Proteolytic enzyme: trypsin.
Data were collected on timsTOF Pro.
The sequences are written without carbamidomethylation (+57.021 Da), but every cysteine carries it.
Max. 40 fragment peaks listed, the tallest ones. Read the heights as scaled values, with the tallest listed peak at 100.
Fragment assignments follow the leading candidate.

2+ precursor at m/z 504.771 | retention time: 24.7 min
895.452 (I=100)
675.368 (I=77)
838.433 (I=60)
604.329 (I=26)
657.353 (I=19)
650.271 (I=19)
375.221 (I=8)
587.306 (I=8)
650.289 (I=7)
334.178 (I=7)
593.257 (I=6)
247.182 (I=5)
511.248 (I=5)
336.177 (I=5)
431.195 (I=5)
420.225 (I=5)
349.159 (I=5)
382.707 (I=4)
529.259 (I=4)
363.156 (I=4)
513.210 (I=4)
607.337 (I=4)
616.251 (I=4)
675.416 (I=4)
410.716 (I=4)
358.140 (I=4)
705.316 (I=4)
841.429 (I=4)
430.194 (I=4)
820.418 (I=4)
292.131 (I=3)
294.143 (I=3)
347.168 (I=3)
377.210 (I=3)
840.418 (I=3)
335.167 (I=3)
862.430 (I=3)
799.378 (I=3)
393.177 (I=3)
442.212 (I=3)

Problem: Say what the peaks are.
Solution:
375.221 y3 +EVK
604.329 y5 +TQ
675.368 y6 +A
838.433 y7 +Y
895.452 y8 +G
334.178 b3 +LGY
862.430 b8
587.306 y5-NH3
657.353 y6-H2O
820.418 y7-H2O
410.716 y7-H2O^2
292.131 int. GYA
393.177 int. GYAT
430.194 int. ATQE

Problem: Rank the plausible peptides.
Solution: LGYATQEVK, 99%

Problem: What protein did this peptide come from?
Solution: SusC/RagA family protein (BKM63_03350, A0A1J7BY85), residues 118 to 126; it is shared, with other genes numbering 1.